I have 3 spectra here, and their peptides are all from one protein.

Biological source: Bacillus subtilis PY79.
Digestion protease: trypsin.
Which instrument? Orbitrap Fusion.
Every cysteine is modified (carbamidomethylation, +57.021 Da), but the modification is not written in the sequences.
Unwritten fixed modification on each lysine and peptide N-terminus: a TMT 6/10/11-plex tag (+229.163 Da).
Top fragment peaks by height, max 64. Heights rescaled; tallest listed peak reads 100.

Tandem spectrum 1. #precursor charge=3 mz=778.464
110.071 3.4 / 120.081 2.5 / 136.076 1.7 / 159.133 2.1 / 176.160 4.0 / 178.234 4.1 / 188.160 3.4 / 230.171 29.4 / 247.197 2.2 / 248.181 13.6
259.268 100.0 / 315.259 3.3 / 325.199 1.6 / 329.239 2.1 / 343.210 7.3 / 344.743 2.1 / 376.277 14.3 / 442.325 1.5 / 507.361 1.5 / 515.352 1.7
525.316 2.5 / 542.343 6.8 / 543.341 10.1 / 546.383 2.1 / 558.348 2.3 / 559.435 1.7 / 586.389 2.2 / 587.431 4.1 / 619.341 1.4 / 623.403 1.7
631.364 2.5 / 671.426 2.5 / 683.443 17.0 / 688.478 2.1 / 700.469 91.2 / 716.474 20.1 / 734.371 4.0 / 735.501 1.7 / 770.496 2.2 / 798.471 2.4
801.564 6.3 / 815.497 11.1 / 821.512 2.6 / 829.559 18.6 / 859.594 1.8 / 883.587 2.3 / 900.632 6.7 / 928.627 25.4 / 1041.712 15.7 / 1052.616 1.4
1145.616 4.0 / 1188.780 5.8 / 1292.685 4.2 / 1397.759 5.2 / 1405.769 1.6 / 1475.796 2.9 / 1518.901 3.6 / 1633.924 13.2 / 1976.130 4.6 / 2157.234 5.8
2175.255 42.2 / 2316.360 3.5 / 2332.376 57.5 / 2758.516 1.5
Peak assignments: 376.28: y1+, 700.47: y4+, 815.50: y5+, 1145.62: y9+, 1292.69: y10+, 1405.77: y11+, 587.43: b1+, 716.47: b2+, 829.56: b3+, 928.63: b4+, 1041.71: b5+, 1188.78: b6+, 623.40: b7++, 1518.90: b10+, 1633.92: b11+, 515.35: y2-NH3+, 586.39: y3-NH3+, 683.44: y4-NH3+, 798.47: y5-NH3+, 559.44: a1+, 688.48: a2+, 801.56: a3+, 900.63: a4+, 325.20: internal PAR, 120.08: F immonium, 230.17: cleaved tag
Proposed peptide: KEIVIFGSADDPARK - 0.99

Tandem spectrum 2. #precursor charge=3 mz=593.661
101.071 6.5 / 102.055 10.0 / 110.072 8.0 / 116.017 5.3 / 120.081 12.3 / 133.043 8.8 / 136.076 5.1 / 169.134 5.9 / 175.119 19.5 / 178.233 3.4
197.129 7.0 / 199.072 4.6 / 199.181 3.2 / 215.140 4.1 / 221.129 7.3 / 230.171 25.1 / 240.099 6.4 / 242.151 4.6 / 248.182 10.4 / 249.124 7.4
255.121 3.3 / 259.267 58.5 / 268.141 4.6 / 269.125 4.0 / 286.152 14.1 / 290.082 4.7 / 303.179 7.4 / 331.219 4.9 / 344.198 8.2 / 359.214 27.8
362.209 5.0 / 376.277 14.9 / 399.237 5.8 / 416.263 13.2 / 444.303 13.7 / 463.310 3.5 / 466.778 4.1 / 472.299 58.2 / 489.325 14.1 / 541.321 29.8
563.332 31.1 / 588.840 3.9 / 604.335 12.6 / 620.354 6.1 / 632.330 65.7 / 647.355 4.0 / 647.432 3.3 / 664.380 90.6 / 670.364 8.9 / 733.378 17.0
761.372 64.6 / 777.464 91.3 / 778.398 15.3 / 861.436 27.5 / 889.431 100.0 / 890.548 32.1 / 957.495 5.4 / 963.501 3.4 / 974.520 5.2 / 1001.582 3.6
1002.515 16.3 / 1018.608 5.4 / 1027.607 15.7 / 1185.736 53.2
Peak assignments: 175.12: y1+, 303.18: y2+, 416.26: y3+, 563.33: y4+, 664.38: y5+, 777.46: y6+, 890.55: y7+, 1018.61: y8+, 359.21: b1+, 472.30: b2+, 632.33: b3+, 761.37: b4+, 889.43: b5+, 1002.52: b6+, 286.15: y2-NH3+, 399.24: y3-NH3+, 647.36: y5-NH3+, 1001.58: y8-NH3+, 331.22: a1+, 444.30: a2+, 604.34: a3+, 733.38: a4+, 861.44: a5+, 974.52: a6+, 197.13: internal IT-H2O, 215.14: internal IT, 221.13: internal TF-CO, 242.15: internal QI, 249.12: internal TF, 290.08: internal CE, 344.20: internal ITF-H2O, 362.21: internal ITF, 101.07: Q immonium, 102.06: E immonium, 120.08: F immonium, 133.04: C(cam) immonium, 230.17: cleaved tag
Proposed peptide: EICEQIITFIQR - 0.99

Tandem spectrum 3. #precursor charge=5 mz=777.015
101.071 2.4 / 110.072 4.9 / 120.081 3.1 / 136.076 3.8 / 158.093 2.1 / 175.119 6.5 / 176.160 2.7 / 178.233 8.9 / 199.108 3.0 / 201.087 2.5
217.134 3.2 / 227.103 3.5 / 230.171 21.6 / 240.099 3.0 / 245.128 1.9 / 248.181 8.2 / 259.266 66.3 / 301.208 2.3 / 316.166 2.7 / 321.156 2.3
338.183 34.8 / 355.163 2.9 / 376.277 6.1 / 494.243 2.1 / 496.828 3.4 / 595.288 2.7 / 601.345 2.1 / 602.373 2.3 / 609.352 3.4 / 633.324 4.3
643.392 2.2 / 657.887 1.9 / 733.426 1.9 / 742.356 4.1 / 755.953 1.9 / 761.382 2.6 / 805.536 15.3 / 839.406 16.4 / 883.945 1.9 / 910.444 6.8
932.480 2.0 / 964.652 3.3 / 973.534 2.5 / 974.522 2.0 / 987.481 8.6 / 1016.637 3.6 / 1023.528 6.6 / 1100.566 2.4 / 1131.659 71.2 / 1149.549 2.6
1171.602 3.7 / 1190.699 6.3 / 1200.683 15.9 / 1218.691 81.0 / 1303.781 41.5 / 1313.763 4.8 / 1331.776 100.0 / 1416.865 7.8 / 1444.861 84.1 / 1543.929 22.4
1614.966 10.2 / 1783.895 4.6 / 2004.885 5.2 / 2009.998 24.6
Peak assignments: 175.12: y1+, 338.18: y2+, 595.29: y5+, 742.36: y6+, 839.41: y7+, 910.44: y8+, 1023.53: y9+, 1783.90: y13+, 2010.00: y15+, 301.21: b1+, 805.54: b3+, 1016.64: b5+, 1131.66: b6+, 1218.69: b7+, 1331.78: b8+, 1444.86: b9+, 1543.93: b10+, 1614.97: b11+, 158.09: y1-NH3+, 321.16: y2-NH3+, 883.95: y13-NH3++, 1200.68: b7-H2O+, 1313.76: b8-H2O+, 1190.70: a7+, 1303.78: a8+, 1416.87: a9+, 199.11: internal PE-CO, 201.09: internal AE, 217.13: internal PF-CO, 227.10: internal PE, 245.13: internal PF, 316.17: internal APF, 355.16: internal EQP, 633.32: internal CKD, 761.38: internal QCKD, 987.48: internal PEQCKD, 101.07: Q immonium, 120.08: F immonium, 136.08: Y immonium, 230.17: cleaved tag
Proposed peptide: AFKPNDSILVAEQPEQCKDIAPFAADYR - 0.99

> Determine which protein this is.
Uncharacterized protein YyaL (yyaL, P37512).

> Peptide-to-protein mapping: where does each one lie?
EICEQIITFIQR (296-307), KEIVIFGSADDPARK (604-618), AFKPNDSILVAEQPEQCKDIAPFAADYR (627-654).

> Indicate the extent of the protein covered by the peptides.
Out of 689 residues, 55; that is 8%.